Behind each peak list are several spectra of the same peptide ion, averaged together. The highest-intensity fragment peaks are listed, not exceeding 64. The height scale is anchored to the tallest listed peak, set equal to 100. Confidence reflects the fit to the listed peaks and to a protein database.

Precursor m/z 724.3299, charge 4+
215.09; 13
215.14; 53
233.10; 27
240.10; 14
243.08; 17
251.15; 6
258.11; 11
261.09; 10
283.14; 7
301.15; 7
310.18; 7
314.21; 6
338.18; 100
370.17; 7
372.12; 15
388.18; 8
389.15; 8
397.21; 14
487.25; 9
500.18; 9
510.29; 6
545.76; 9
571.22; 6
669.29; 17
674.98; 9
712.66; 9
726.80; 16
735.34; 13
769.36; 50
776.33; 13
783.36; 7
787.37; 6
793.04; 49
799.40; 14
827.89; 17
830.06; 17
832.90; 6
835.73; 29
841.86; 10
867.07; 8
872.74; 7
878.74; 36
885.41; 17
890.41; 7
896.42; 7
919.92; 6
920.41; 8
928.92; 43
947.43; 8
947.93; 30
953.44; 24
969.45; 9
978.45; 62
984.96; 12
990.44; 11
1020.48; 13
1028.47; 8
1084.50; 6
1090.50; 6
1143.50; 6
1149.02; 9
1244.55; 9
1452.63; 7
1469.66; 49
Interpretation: EMEQAGLRPSLMVDC[Carbamidomethyl]SHGNSNKDYR 99%
Mods: carbamidomethylation on C15
Protein match: Phospho-2-dehydro-3-deoxyheptonate aldolase, Tyr-sensitive (aroF, P00888)
Protein positions: 253-277
Protein's organism: Escherichia coli
What each peak is: 233.10 (a(2)); 240.10 (EQ-18 internal); 243.08 (b(2)-18); 258.11 (EQ internal); 261.09 (b(2)); 338.18 (y(2)); 372.12 (b(3)-18); 389.15 (MEQ internal); 500.18 (b(4)-18); 545.76 (y(9)^2+); 571.22 (b(5)-18); 669.29 (y(11)^2+); 712.66 (y(18)^3+); 726.80 (y(12)^2+); 769.36 (y(20)^3+); 776.33 (y(13)^2+); 793.04 (y(21)^3+); 835.73 (y(22)^3+); 841.86 (y(14)^2+); 878.74 (y(23)^3+); 896.42 (y(7)); 953.44 (y(8)); 990.44 (y(17)^2+); 1090.50 (y(9))

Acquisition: Sample origin: Escherichia coli. Peptides were fragmented with HCD.